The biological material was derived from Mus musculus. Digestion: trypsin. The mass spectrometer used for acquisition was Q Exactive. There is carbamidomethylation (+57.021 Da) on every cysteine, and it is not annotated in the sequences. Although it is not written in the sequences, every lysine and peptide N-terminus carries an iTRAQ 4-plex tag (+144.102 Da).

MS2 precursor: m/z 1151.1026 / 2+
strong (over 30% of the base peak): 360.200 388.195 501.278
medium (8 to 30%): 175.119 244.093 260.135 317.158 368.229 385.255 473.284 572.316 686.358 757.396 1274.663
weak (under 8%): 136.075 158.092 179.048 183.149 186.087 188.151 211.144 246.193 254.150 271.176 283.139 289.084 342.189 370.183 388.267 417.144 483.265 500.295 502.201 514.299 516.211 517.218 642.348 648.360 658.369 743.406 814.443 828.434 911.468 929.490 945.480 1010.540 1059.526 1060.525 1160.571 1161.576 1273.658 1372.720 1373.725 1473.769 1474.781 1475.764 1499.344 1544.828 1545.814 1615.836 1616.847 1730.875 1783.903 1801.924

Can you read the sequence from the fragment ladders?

The precursor ion at m/z 1151.1026 carries charge 2+, so its neutral mass is 2300.191 Da.

y ladder, read from the C-terminal end, beginning with water plus a proton (19.018):
y1 175.119: +156.101 = R
y3 385.255: +210.136 = a mass that would fit L/I + P
y4 514.299: +129.044 = E
y6 743.406: +229.107 = a mass that would fit Q + T
y7 814.443: +71.037 = A
y8 945.480: +131.037 = M
y9 1059.526: +114.046 = N
y10 1160.571: +101.045 = T
y11 1273.658: +113.087 = L/I
y12 1372.720: +99.062 = V
y13 1473.769: +101.049 = T
y15 1615.836: +142.067 = perhaps A + A
Spacing between the final y ion and MH+: 685.36 = an open gap

b series, N-terminal residue first, counted from a proton (1.007):
b1 260.135: +259.128 = D with the terminal +144.10
b2 317.158: +57.023 = G
b3 388.195: +71.037 = A
b4 501.278: +113.083 = L/I
b5 572.316: +71.038 = A
b6 686.358: +114.042 = N
b7 757.396: +71.038 = A
b8 828.434: +71.038 = A
b9 929.490: +101.056 = T

These singly charged ions give only part of the sequence: DGALANAATVLTNMA[229.107]E[210.136]R. L is written for L/I.

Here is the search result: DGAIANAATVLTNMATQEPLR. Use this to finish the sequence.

TQ weighs 229.106, for the gap of 229.107.
PL weighs 210.137, for the gap of 210.136.
Its calculated mass is 2300.192 Da, and the precursor gives 2300.191.

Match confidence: 0.99
Peaks accounted for:
* 175.119 = y1
* 385.255 = y3
* 514.299 = y4
* 743.406 = y6
* 814.443 = y7
* 945.480 = y8
* 1059.526 = y9
* 1160.571 = y10
* 1273.658 = y11
* 1372.720 = y12
* 1473.769 = y13
* 1615.836 = y15
* 260.135 = b1
* 317.158 = b2
* 388.195 = b3
* 501.278 = b4
* 572.316 = b5
* 686.358 = b6
* 757.396 = b7
* 828.434 = b8
* 929.490 = b9
* 158.092 = y1-NH3
* 271.176 = y2-NH3
* 368.229 = y3-NH3
* 1783.903 = y17-NH3
* 370.183 = b3-H2O
* 483.265 = b4-H2O
* 911.468 = b9-H2O
* 1010.540 = b10-H2O
* 360.200 = a3
* 473.284 = a4
* 183.149 = internal PL-CO
* 186.087 = internal AN
* 211.144 = internal PL
* 1060.525 = y9 isotope
* 1161.576 = y10 isotope
* 1373.725 = y12 isotope
* 1616.847 = y15 isotope